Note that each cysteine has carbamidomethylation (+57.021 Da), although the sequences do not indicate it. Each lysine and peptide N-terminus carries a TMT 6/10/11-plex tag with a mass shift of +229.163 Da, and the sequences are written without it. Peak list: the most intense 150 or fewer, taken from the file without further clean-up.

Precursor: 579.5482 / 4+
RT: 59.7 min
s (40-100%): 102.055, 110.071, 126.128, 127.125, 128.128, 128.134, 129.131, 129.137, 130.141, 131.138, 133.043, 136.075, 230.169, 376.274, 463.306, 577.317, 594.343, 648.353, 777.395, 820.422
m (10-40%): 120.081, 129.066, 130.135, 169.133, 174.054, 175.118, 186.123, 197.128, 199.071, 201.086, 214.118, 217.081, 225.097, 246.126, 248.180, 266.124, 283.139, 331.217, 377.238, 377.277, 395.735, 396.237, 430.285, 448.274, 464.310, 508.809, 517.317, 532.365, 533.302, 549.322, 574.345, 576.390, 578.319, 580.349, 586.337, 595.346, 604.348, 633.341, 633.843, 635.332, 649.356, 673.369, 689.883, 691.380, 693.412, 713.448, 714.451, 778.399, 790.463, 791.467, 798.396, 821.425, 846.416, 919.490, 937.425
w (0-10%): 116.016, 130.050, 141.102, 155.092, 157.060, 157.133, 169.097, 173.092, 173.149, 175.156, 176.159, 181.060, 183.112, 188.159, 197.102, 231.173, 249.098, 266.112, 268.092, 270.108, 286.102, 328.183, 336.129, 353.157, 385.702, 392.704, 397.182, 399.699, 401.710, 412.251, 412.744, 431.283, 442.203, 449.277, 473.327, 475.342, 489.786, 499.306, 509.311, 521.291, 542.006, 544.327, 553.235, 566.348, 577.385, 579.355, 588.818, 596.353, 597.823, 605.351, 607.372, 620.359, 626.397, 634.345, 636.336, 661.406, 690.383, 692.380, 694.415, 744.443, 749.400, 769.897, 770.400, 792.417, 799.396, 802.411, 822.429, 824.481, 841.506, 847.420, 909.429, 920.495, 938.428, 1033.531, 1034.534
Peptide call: FAEAECLAESHQHLSK (secure, 99%)
PTMs: only the fixed ones
Chemical formula: C95[13C]8H161N25[15N]2O31S
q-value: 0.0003
Source protein: Chromodomain helicase DNA binding protein 3 (Chd3, B1AR17)
What each peak is: 376.274 is y1; 463.306 is y2; 576.390 is y3; 713.448 is y4; 841.506 is y5; 489.786 is y6++; 533.302 is y7++; 597.823 is y8++; 633.341 is y9++; 689.883 is y10++; 769.897 is y11++; 377.238 is b1; 448.274 is b2; 577.317 is b3; 648.353 is b4; 777.395 is b5; 937.425 is b6; 824.481 is y5-NH3; 412.251 is y5-H2O++; 412.744 is y5-NH3++; 588.818 is y8-H2O++; 549.322 is a3; 620.359 is a4; 749.400 is a5; 909.429 is a6; 353.157 is internal-SHQ; 102.055 is imm E; 110.071 is imm H; 120.081 is imm F; 133.043 is imm C(cam); 230.169 is whole tag; 126.128 is reporter; 127.125 is reporter; 128.128 is reporter; 128.134 is reporter; 129.131 is reporter; 129.137 is reporter; 130.135 is reporter; 130.141 is reporter; 131.138 is reporter; 231.173 is whole tag 13C; 377.277 is y1 13C; 449.277 is b2 13C; 464.310 is y2 13C; 578.319 is b3 13C; 633.843 is y9++ 13C; 634.345 is y9++ 13C2; 649.356 is b4 13C; 690.383 is y10++ 13C; 714.451 is y4 13C; 770.400 is y11++ 13C; 778.399 is b5 13C; 938.428 is b6 13C

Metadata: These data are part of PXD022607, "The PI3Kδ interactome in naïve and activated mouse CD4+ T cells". Biological source: Mus musculus. The sample: material: CD4+ T cell blasts; extract: streptavidin affinity purification; mixed: p110δ-AviTag vs control pull-down, unstimulated vs TCR-stimulated. Enzyme used for proteolysis: trypsin. Run on Q Exactive Plus, fragmented with HCD.